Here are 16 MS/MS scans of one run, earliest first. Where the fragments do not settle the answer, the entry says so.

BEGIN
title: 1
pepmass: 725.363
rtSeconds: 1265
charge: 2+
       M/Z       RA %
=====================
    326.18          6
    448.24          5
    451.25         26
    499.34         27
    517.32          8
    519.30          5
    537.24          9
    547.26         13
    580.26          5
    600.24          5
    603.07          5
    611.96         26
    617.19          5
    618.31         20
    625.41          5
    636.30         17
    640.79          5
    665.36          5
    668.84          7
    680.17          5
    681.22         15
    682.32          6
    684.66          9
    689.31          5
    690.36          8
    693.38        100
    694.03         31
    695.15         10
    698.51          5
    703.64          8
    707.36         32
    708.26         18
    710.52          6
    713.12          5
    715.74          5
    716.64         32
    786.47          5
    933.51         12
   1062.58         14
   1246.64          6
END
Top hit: INC[Carbamidomethyl]PFKTENAQK
Assignment confidence: 85%
Could also be: LSNRPAFM[Oxidation]PSEGK (10%)
Measured neutral mass: 1448.711 Da | Specificity: one end was not made by the enzyme
Assignments under the best match: 690.36 is y(6), 1062.58 is y(9), 611.96 is y(10)++, 668.84 is y(11)++, 716.64 is precursor-H2O++

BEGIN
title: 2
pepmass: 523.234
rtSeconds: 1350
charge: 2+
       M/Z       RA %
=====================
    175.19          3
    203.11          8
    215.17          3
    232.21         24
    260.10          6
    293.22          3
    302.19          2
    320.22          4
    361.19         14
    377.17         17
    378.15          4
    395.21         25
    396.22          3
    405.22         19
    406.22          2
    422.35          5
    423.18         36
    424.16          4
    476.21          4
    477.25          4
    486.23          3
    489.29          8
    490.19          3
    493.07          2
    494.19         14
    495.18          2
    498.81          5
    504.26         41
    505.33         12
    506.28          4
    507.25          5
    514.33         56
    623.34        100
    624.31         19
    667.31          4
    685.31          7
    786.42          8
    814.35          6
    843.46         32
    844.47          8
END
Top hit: SDGYVYEGR
Assignment confidence: 99%
Measured neutral mass: 1044.453 Da | Specificity: one end was not made by the enzyme
Assignments: 232.21 is y(2), 361.19 is y(3), 623.34 is y(5), 786.42 is y(6), 843.46 is y(7), 422.35 is y(7)++, 203.11 is b(2), 260.10 is b(3), 423.18 is b(4), 685.31 is b(6), 814.35 is b(7), 215.17 is y(2)-NH3, 507.25 is y(4)-NH3, 405.22 is b(4)-H2O, 504.26 is b(5)-H2O, 667.31 is b(6)-H2O, 395.21 is a(4), 494.19 is a(5), 514.33 is precursor-H2O++, 406.22 is b(4)-H2O iso1, 424.16 is b(4) iso1, 505.33 is b(5)-H2O iso1, 624.31 is y(5) iso1, 844.47 is y(7) iso1

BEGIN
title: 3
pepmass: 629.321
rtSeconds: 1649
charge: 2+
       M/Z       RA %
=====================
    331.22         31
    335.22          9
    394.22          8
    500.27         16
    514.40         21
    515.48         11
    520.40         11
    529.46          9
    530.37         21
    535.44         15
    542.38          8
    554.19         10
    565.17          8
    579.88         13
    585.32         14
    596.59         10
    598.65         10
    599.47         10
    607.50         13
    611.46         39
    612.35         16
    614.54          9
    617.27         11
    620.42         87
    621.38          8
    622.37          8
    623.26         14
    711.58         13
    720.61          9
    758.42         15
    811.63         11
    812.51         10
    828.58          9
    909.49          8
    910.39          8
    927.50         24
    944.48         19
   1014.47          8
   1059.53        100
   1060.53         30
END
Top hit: VVDGENELASPK
Assignment confidence: 99%
Measured neutral mass: 1256.627 Da | Specificity: one end was not made by the enzyme
Assignments: 331.22 is y(3), 758.42 is y(7), 944.48 is y(9), 1059.53 is y(10), 530.37 is y(10)++, 579.88 is y(11)++, 500.27 is b(5), 927.50 is b(9), 1014.47 is b(10), 909.49 is b(9)-H2O, 620.42 is precursor-H2O++, 1060.53 is y(10) iso1

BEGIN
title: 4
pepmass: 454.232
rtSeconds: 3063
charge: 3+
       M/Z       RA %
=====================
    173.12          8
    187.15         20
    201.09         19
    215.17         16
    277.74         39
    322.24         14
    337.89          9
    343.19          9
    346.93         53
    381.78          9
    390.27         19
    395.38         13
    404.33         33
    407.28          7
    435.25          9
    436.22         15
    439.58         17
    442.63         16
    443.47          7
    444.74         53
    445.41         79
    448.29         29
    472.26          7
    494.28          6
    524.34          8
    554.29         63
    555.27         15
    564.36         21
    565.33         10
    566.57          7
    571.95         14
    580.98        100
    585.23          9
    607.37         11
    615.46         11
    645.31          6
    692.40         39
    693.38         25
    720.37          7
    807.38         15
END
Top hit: AEIKDYSPYFK
Assignment confidence: 99%
Measured neutral mass: 1359.674 Da | Specificity: one end was not made by the enzyme
Assignments: 554.29 is y(4), 277.74 is y(4)++, 524.34 is y(8)++, 580.98 is y(9)++, 645.31 is y(10)++, 201.09 is b(2), 720.37 is b(6), 807.38 is b(7), 404.33 is b(7)++, 571.95 is y(9)-H2O++, 395.38 is b(7)-H2O++, 173.12 is a(2), 448.29 is precursor-H2O+++, 555.27 is y(4) iso1

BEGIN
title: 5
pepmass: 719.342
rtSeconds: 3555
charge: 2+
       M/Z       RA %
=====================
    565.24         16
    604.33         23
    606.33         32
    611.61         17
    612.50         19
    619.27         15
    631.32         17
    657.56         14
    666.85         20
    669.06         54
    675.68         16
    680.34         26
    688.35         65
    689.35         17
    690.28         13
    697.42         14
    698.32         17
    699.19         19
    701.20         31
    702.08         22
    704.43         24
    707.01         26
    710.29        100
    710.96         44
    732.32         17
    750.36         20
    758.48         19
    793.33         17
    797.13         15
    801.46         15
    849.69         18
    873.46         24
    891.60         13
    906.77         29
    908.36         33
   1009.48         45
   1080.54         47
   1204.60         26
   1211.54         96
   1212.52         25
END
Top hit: ILMATDLDSEDKS
Assignment confidence: 99%
Measured neutral mass: 1436.669 Da | Specificity: one end was not made by the enzyme
Assignments: 565.24 is y(5), 680.34 is y(6), 793.33 is y(7), 908.36 is y(8), 1009.48 is y(9), 1080.54 is y(10), 1211.54 is y(11), 606.33 is y(11)++, 758.48 is b(7), 873.46 is b(8), 1204.60 is b(11), 710.29 is precursor-H2O++, 1212.52 is y(11) iso1

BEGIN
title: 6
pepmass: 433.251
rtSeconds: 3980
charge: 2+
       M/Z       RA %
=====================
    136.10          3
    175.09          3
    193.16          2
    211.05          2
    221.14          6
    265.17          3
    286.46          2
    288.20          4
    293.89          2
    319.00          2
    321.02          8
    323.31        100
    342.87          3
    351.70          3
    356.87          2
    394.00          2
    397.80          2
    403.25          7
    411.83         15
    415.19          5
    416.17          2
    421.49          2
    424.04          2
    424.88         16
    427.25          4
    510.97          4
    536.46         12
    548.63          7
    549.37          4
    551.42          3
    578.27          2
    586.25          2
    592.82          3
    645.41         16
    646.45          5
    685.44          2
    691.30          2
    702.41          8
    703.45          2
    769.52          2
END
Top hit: YGPLFLR
Assignment confidence: 98%
Measured neutral mass: 864.487 Da | Specificity: one end was not made by the enzyme
Assignments: 175.09 is y(1), 288.20 is y(2), 645.41 is y(5), 323.31 is y(5)++, 702.41 is y(6), 351.70 is y(6)++, 221.14 is b(2), 578.27 is b(5), 685.44 is y(6)-NH3, 403.25 is a(4), 646.45 is y(5) iso1, 703.45 is y(6) iso1

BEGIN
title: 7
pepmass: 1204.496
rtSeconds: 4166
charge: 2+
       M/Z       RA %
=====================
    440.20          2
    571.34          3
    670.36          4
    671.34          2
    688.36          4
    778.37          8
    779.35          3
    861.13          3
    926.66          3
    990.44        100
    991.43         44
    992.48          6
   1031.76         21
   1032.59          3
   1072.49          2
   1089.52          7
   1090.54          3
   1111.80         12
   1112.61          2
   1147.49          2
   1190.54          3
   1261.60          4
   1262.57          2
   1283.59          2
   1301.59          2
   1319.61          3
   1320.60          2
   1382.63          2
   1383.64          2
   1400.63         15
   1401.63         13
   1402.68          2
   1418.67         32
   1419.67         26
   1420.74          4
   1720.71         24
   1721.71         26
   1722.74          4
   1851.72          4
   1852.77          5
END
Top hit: VSC[Carbamidomethyl]PIMPC[Carbamidomethyl]SN[Deamidated]ATVPDGEC[Carbamidomethyl]C[Carbamidomethyl]PR
Assignment confidence: 98%
Measured neutral mass: 2406.977 Da
Assignments: 778.37 is y(6), 990.44 is y(8), 1089.52 is y(9), 1261.60 is y(11), 1720.71 is y(15), 861.13 is y(15)++, 1851.72 is y(16), 926.66 is y(16)++, 1031.76 is y(18)++, 1111.80 is y(19)++, 688.36 is b(6), 1147.49 is b(10), 1319.61 is b(12), 1418.67 is b(13), 1072.49 is y(9)-NH3, 670.36 is b(6)-H2O, 1301.59 is b(12)-H2O, 1400.63 is b(13)-H2O, 779.35 is y(6) iso1, 991.43 is y(8) iso1, 1090.54 is y(9) iso1, 1262.57 is y(11) iso1, 1320.60 is b(12) iso1, 1419.67 is b(13) iso1, 1721.71 is y(15) iso1, 1852.77 is y(16) iso1

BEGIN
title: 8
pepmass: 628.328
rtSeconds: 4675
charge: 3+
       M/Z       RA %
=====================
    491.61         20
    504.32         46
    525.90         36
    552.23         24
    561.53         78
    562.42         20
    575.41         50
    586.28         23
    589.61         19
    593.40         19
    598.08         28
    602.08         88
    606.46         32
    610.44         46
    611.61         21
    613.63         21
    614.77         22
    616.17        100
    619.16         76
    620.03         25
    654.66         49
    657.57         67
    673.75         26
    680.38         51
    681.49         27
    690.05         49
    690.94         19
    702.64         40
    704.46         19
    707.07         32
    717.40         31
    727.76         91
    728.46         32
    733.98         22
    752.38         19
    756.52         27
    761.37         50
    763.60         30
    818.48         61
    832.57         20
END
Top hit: no confident match
Measured neutral mass: 1881.962 Da

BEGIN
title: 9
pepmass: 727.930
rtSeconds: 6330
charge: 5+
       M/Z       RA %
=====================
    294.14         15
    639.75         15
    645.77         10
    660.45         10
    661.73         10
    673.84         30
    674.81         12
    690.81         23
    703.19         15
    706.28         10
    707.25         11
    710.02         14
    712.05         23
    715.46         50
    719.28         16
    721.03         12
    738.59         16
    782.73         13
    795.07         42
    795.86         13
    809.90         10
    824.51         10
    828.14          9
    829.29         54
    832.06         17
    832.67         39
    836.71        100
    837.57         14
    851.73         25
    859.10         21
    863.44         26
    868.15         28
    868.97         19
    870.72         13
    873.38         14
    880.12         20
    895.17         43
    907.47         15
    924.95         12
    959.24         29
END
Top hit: WHC[Carbamidomethyl]QC[Carbamidomethyl]KQDFN[Deamidated]ITDISLLEHRLEC[Carbamidomethyl]GANDM[Oxidation]K
Assignment confidence: 55%
Could also be: WHC[Carbamidomethyl]QC[Carbamidomethyl]KQDFNITDISLLEHRLEC[Carbamidomethyl]GAN[Deamidated]DM[Oxidation]K (10%); WHC[Carbamidomethyl]QC[Carbamidomethyl]KQ[Deamidated]DFNITDISLLEHRLEC[Carbamidomethyl]GANDM[Oxidation]K (10%); WHC[Carbamidomethyl]Q[Deamidated]C[Carbamidomethyl]KQDFNITDISLLEHRLEC[Carbamidomethyl]GANDM[Oxidation]K (5%)
Measured neutral mass: 3634.614 Da
Assignments under the best match: 294.14 is y(2), 673.84 is y(11)++, 795.07 is y(13)++, 851.73 is y(14)++, 895.17 is y(15)++, 832.06 is y(21)+++, 703.19 is b(10)++, 868.15 is b(13)++, 645.77 is b(9)++ or b(15)+++, 738.59 is y(12)++ or y(19)-H2O+++

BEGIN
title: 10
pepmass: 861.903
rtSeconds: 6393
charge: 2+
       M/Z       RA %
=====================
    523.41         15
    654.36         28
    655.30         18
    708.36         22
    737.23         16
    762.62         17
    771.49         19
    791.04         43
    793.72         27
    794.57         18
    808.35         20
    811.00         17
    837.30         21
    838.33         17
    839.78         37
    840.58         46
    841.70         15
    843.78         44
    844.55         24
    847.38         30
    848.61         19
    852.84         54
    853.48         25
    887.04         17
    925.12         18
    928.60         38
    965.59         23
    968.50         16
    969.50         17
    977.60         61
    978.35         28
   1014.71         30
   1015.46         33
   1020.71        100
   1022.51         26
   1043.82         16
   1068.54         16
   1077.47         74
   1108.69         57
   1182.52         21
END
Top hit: [Carbamyl]-VLATLC[Carbamidomethyl]GQESTDTER
Assignment confidence: 35%
Measured neutral mass: 1721.791 Da
Assignments: 708.36 is y(6), 837.30 is y(7), 965.59 is y(8), 1022.51 is y(9), 1182.52 is y(10), 791.04 is y(14)++, 1015.46 is b(9), 523.41 is b(5)-H2O, 852.84 is precursor-H2O++

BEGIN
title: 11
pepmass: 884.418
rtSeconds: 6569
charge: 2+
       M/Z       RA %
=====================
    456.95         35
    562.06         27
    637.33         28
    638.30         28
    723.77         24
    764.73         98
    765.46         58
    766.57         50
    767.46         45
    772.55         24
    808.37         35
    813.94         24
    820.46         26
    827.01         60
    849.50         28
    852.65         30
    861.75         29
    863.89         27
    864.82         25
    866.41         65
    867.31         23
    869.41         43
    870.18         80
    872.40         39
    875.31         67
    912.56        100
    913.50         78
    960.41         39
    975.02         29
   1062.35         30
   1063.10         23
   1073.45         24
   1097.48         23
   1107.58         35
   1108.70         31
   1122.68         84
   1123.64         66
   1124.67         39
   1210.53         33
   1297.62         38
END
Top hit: DLELSHLC[Carbamidomethyl]EYDFVK
Assignment confidence: 90%
Measured neutral mass: 1766.821 Da | Specificity: one end was not made by the enzyme
Assignments: 960.41 is y(7), 1073.45 is y(8), 1210.53 is y(9), 1297.62 is y(10), 827.01 is y(13)++, 808.37 is b(7), 1097.48 is b(9), 875.31 is precursor-H2O++

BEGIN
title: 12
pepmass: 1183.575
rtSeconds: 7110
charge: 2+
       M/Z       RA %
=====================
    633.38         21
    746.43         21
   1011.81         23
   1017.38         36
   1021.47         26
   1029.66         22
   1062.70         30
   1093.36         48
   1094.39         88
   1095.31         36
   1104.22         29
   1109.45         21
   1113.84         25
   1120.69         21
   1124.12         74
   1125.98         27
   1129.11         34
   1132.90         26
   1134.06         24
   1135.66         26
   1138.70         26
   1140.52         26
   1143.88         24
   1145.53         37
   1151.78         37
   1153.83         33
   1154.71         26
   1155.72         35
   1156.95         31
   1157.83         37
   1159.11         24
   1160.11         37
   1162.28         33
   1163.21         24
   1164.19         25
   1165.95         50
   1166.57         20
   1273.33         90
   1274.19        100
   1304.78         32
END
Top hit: AALAAFNAQNN[Deamidated]GSNFQLEEISR
Assignment confidence: 35%
Measured neutral mass: 2365.135 Da
Assignments: 633.38 is y(5), 746.43 is y(6), 1021.47 is y(8), 1135.66 is y(9)

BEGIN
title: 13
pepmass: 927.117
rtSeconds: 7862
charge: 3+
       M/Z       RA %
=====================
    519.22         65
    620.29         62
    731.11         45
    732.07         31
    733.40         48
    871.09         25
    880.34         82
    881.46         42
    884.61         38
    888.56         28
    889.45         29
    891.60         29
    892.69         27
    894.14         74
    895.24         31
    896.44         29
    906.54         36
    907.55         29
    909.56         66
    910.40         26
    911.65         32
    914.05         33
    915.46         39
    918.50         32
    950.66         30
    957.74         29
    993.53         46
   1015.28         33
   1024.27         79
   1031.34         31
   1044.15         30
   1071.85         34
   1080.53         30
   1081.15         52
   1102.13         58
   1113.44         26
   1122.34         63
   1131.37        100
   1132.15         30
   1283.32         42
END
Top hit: ITYSIVQTN[Deamidated]C[Carbamidomethyl]SKENFLFLTPDC[Carbamidomethyl]K
Assignment confidence: 30%
Could also be: ITYSIVQTNC[Carbamidomethyl]SKEN[Deamidated]FLFLTPDC[Carbamidomethyl]K (30%); ITYSIVQ[Deamidated]TNC[Carbamidomethyl]SKENFLFLTPDC[Carbamidomethyl]K (20%)
Measured neutral mass: 2778.329 Da
Assignments under the best match: 519.22 is y(4), 620.29 is y(5), 733.40 is y(6), 993.53 is y(8), 1283.32 is y(21)++, 906.54 is b(8), 894.14 is b(15)++, 950.66 is b(16)++, 1024.27 is b(17)++, 1080.53 is b(18)++, 1131.37 is b(19)++, 871.09 is y(14)-H2O++, 888.56 is b(8)-H2O, 880.34 is y(7) or y(14)++, 889.45 is b(8)-NH3 or y(22)+++

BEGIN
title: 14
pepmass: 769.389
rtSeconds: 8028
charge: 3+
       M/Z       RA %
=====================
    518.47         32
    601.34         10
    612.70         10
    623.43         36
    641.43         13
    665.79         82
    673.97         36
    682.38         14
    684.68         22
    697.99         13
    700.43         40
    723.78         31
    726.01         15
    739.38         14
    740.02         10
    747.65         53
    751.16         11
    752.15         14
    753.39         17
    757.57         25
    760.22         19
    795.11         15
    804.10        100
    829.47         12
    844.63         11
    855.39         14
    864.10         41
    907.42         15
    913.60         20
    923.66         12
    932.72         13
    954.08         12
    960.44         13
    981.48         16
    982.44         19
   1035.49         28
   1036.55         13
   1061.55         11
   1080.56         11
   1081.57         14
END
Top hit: ITN[Deamidated]ISAVEMTPLPTC[Carbamidomethyl]LQFNR
Assignment confidence: 80%
Measured neutral mass: 2305.145 Da
Assignments: 1035.49 is y(8), 518.47 is y(8)++, 623.43 is y(10)++, 673.97 is y(11)++, 739.38 is y(12)++, 804.10 is y(13)++, 932.72 is y(16)++, 601.34 is b(6), 700.43 is b(7), 829.47 is b(8), 960.44 is b(9), 1061.55 is b(10), 682.38 is b(7)-H2O, 1036.55 is y(8) iso1

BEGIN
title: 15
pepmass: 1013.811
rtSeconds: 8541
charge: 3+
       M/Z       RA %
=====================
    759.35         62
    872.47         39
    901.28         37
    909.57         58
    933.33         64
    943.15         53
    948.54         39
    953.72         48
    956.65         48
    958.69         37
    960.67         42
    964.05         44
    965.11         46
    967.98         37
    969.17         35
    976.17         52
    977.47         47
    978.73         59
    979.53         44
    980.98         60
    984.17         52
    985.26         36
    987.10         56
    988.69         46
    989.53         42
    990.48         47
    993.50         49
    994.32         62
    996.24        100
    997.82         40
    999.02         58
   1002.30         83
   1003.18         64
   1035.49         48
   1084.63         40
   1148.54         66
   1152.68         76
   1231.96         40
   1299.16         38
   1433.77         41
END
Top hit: C[Carbamidomethyl]VVVDVSQDDPEVQFTWYINNEQVR
Assignment confidence: 60%
Measured neutral mass: 3038.411 Da
Assignments: 872.47 is y(7), 1035.49 is y(8), 1002.30 is b(9), 1084.63 is b(18)++, 759.35 is y(6) or b(7)

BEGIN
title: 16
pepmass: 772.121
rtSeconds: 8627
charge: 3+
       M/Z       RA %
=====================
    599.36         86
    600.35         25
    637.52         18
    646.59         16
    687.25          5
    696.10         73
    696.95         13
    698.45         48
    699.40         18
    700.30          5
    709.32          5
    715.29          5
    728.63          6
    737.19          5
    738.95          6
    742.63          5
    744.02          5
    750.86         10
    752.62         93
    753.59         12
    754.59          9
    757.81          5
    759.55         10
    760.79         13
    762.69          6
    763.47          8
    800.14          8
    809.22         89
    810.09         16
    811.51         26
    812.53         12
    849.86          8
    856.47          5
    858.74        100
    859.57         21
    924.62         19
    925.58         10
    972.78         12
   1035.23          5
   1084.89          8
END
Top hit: VGQLQLSHN[Deamidated]LSLVILVPQNLK
Assignment confidence: 50%
Could also be: VGQ[Deamidated]LQLSHNLSLVILVPQNLK (20%); VGQLQ[Deamidated]LSHNLSLVILVPQNLK (15%)
Measured neutral mass: 2313.341 Da
Assignments under the best match: 599.36 is y(5), 698.45 is y(6), 811.51 is y(7), 924.62 is y(8), 646.59 is b(12)++, 696.10 is b(13)++, 752.62 is b(14)++, 809.22 is b(15)++, 858.74 is b(16)++, 1084.89 is b(20)++, 709.32 is b(7)-NH3, 637.52 is b(12)-H2O++, 800.14 is b(15)-H2O++, 600.35 is y(5) iso1, 699.40 is y(6) iso1, 812.53 is y(7) iso1, 925.58 is y(8) iso1

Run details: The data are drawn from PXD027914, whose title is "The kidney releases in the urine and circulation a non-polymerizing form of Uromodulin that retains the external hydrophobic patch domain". The sample originates from Homo sapiens. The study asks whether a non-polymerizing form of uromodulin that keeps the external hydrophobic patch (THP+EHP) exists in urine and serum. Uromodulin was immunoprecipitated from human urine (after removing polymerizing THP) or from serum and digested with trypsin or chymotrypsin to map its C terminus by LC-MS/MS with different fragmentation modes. Experimental condition: method: Orbitrap Fusion Lumos, trypsin digest, CID. For digestion, trypsin was used. Fragmentation = CID. Fragment tolerance: 0.5 m/z.